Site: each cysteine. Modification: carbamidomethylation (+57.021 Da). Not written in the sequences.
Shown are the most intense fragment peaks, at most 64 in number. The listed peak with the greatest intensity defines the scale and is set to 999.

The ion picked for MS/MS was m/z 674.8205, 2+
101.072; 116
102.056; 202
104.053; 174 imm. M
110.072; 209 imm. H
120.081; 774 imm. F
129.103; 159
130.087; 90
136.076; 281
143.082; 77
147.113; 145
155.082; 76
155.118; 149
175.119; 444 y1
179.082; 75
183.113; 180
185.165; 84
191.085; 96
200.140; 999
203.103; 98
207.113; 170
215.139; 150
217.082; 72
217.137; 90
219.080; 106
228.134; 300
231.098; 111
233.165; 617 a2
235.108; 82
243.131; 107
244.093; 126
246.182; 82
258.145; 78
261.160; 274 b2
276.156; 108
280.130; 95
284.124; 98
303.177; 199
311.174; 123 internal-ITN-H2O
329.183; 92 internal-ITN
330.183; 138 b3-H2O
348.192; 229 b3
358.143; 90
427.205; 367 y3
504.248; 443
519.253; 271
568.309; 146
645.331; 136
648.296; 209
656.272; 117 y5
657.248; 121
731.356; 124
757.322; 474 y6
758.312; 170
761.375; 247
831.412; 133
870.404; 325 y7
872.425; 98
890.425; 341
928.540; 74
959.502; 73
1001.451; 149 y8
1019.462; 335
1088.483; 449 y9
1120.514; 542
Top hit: LFSMITNDHDR (0.99)
Modified residues: none
Elemental formula: C57H89N17O19S
Calculated mass: 1347.6241 Da
Matched intensity: 37%
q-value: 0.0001
Residues the ladder does not order: L1-F2, N7-D8, H9-D10

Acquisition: Proteins were proteolysed with trypsin. Fragmented by HCD.